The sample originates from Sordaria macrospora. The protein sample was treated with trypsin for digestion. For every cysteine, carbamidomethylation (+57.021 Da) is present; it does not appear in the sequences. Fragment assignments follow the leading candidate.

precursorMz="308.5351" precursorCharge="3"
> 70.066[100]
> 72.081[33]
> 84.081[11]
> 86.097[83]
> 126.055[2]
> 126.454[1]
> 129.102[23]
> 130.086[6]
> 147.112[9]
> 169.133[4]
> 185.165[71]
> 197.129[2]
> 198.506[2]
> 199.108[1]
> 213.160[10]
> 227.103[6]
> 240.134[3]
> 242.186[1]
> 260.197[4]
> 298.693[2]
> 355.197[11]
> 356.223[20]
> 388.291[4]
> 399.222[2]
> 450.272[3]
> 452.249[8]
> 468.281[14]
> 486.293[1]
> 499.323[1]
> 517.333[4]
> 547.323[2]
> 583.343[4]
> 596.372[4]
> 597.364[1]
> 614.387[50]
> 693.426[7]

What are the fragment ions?
70.066: imm P; 72.081: imm V; 84.081: imm K-NH3; 86.097: imm L/I; 129.102: y1-H2O; 130.086: y1-NH3; 147.112: y1; 169.133: int VP-CO; 185.165: a2; 197.129: int VP; 199.108: int PE-CO; 213.160: b2; 227.103: int PE; 242.186: y2-H2O; 260.197: y2; 298.693: y5-H2O++; 355.197: int PEK; 356.223: y6++; 388.291: y3; 452.249: int PPEK; 468.281: int PEKI; 499.323: y4-H2O; 517.333: y4; 596.372: y5-H2O; 597.364: y5-NH3; 614.387: y5; 693.426: y6-H2O

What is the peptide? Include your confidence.
LVPPEKIK
Probability: 99%

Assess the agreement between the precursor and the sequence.
Calculated m/z: 308.5357; error: -1.8 ppm.

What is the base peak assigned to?
That's imm P at m/z 70.066, in other words the immonium ion of proline.